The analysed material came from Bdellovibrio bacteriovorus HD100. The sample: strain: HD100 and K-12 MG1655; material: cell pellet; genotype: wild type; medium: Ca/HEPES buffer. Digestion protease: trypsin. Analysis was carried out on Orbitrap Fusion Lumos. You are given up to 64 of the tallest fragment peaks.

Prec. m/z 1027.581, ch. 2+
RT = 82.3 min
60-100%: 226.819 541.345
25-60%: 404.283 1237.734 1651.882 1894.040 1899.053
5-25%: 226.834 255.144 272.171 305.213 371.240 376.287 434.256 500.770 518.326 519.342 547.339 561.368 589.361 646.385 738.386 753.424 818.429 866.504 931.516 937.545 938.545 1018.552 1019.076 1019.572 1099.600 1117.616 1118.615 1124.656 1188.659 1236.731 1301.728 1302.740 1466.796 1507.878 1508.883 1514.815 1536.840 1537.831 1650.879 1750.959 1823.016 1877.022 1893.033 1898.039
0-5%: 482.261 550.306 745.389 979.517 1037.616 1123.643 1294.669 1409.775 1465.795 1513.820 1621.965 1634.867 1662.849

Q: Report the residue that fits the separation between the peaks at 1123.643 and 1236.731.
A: That is a gap of 113.088, so it matches leucine or isoleucine (L/I) (residue mass 113.084).

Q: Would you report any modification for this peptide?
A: Yes. The peptide carries the following: a TMTpro tag on the N-terminus.

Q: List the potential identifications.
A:
  [TMTpro]-VNAGGDLSVALPDGLVPR | confident

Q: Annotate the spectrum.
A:
mz,ion
541.345,y5
404.283,b1
1237.734,y12 13C
1236.731,y12
1019.572,y10-NH3
818.429,b6
753.424,y7
376.287,a1
518.326,b2
1188.659,b10
305.213,cleaved tag
589.361,b3
1019.076,p-NH3²⁺
255.144,y2-NH3
931.516,b7
1302.740,b11 13C
1650.879,y17
272.171,y2
1118.615,b9 13C
1537.831,y16 13C
1514.815,b13 13C
1018.552,b8
1301.728,b11
937.545,y9
1117.616,b9
561.368,a3
646.385,b4
1536.840,y16
1124.656,y11 13C
371.240,y3
866.504,y8
1099.600,b9-H2O
1465.795,y15
1123.643,y11
1513.820,b13
482.261,int. PDGLV

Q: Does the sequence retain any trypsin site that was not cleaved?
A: No site was missed.

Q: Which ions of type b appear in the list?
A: b1, b2, b3, b4, b6, b7, b8, b9, b10, b11 and b13.